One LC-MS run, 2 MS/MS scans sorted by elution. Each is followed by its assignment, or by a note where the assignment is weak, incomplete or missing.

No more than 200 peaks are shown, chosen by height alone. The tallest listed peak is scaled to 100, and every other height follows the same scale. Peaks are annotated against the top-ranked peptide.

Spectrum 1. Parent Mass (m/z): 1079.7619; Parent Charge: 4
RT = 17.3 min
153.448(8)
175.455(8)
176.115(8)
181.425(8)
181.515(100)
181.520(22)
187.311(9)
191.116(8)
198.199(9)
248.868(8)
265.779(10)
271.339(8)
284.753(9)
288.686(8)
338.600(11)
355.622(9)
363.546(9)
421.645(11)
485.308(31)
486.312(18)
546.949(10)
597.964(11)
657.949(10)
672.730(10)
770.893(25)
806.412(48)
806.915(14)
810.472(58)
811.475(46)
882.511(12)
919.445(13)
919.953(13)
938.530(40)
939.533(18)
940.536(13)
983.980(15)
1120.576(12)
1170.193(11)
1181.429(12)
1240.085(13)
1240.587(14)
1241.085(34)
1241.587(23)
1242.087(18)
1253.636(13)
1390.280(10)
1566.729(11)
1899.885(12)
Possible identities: no confident match

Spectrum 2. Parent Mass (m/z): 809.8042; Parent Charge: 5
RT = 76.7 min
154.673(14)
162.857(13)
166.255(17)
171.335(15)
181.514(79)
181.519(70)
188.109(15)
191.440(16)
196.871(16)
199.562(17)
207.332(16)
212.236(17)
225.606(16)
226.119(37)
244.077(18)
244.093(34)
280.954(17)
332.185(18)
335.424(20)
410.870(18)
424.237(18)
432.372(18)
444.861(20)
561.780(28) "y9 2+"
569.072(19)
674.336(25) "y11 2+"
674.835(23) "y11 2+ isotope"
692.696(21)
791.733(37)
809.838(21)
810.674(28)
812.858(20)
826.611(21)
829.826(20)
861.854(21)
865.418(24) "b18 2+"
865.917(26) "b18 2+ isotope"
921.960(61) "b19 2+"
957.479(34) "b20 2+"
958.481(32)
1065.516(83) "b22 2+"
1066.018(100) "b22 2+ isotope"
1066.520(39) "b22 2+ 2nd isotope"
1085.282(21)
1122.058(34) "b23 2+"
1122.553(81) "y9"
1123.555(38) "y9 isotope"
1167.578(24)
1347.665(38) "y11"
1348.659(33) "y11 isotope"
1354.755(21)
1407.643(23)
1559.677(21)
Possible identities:
  TEGAAGGAGTRREDVVMAIATDLLDQVPQPFNLEEVM[+15.9949]K - 0.60

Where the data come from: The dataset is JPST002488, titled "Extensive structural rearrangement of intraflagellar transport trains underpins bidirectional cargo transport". In terms of species, the sample is from Chlamydomonas reinhardtii. Experimental condition: strain: CC-4422 (dhc1b-3, mt+); genotype: dhc1b-3 temperature-sensitive dynein-2 heavy chain mutant; material: cilia; treatment: 34 °C for 10 hours, in situ DSSO cross-linking; medium: Tris-acetate-phosphate (TAP); extract: DSSO cross-linked peptides, size exclusion chromatography fraction; fraction: SEC B2. enzyme=trypsin. Note that the instrument was Orbitrap Eclipse.